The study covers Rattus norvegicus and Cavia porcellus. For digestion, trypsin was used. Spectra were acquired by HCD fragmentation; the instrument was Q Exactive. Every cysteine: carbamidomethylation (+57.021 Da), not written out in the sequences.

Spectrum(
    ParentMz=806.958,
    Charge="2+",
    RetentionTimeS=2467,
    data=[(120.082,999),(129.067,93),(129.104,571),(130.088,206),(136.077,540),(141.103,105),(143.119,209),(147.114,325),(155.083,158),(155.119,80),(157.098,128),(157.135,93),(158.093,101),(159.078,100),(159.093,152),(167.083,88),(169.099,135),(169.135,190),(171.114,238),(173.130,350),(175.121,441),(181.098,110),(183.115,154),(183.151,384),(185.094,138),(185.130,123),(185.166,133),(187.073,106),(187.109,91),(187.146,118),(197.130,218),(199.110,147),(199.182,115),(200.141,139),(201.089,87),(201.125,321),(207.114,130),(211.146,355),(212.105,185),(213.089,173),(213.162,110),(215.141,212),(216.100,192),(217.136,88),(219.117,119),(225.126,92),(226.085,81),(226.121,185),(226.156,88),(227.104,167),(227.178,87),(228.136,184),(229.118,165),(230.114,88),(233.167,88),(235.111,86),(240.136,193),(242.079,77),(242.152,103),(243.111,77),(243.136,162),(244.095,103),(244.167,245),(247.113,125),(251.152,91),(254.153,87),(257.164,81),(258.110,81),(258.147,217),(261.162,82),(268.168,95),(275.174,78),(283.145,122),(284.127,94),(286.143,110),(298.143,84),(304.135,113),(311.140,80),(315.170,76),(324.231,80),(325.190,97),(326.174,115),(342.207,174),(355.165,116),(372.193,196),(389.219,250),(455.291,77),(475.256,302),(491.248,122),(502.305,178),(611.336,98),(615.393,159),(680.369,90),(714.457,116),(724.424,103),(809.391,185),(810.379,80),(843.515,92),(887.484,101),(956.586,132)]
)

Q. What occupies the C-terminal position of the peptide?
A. Lysine (K)

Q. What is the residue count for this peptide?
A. The peptide is 15 residues long.

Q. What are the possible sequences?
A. VADGSQVLEVLLNQK
Match confidence: firm, 99%
Other contenders: none in contention

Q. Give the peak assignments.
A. 129.104 y1-H2O, 130.088 y1-NH3, 143.119 a2, 147.114 y1, 171.114 b2, 257.164 y2-H2O, 258.147 a3, 275.174 y2, 286.143 b3, 372.193 y3-NH3, 389.219 y3, 502.305 y4, 615.393 y5, 714.457 y6, 956.586 y8

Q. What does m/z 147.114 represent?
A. m/z 147.114 is labelled y1, which refers to the last residue (K), charge 1+.

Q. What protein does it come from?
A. Sushi domain containing 2 (Susd2, A0A0G2K0Q8, Rattus norvegicus), residues 522 to 536 (shared; other genes: 1).

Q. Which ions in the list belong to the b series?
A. b2 and b3.